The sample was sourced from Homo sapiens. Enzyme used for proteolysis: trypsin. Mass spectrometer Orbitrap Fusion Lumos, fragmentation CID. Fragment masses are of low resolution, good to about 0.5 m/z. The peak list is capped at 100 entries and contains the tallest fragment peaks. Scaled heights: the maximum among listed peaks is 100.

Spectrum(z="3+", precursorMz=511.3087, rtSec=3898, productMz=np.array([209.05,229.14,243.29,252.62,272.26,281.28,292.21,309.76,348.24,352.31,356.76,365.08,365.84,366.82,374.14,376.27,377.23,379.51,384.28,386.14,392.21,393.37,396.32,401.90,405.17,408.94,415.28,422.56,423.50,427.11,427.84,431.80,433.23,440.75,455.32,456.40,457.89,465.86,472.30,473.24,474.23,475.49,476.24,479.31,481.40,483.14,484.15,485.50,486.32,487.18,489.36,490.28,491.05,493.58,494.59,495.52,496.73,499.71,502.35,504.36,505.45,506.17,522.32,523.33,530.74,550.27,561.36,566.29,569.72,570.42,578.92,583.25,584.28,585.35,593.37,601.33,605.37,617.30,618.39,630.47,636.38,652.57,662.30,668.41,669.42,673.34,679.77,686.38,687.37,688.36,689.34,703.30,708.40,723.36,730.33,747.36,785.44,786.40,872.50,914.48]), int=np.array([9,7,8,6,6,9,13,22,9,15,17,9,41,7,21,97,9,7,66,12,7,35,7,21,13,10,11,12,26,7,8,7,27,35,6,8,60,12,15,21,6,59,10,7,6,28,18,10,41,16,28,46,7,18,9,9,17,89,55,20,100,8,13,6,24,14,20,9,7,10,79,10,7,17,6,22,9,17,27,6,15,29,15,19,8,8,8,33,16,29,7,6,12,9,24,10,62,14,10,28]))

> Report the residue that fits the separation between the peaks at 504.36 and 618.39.
That is a gap of 114.03, so it matches asparagine (N) (residue mass 114.04).

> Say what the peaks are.
376.27 → y1 +K[TMT6plex]
504.36 → y2 +Q
252.62 → y2^2
618.39 → y3 +N
747.36 → y4 +E
374.14 → y4^2
530.74 → y7^2 +LTV
472.30 → b2 +[TMT6plex]-EL
585.35 → b3 +L
686.38 → b4 +T
785.44 → b5 +V
393.37 → b5^2
914.48 → b6 +E
457.89 → b6^2
578.92 → b8^2 +NQ
486.32 → y2-H2O
601.33 → y3-NH3
668.41 → b4-H2O
384.28 → b5-H2O^2
505.45 → precursor-H2O^3
377.23 → y1 isotope
487.18 → y2-H2O isotope
669.42 → b4-H2O isotope
687.37 → b4 isotope
786.40 → b5 isotope

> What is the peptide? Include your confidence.
[TMT6plex]-ELLTVENQK[TMT6plex] (confident)

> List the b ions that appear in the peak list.
b2, b3, b4, b5, b6 and b8.